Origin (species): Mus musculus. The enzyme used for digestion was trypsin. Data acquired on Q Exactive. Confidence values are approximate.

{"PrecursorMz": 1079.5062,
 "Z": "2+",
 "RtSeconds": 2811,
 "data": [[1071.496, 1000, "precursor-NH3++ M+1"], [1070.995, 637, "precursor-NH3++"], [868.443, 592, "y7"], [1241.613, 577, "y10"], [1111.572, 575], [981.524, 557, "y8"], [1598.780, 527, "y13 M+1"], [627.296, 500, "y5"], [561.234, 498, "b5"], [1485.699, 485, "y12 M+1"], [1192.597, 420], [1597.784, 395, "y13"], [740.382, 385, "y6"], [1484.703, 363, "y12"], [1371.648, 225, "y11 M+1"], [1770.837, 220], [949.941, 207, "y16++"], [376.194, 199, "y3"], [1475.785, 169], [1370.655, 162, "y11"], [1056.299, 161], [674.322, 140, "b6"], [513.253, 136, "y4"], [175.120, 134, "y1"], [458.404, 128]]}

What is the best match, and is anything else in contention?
{"KMEGDLNEMEIQLNHSNR": "very high"}

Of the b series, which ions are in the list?
b5 and b6.

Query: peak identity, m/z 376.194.
m/z 376.194 is y3: the last 3 residues (SNR), charge 1+.

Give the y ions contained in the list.
y1, y3, y4, y5, y6, y7, y8, y10, y11, y12, y13 and y16.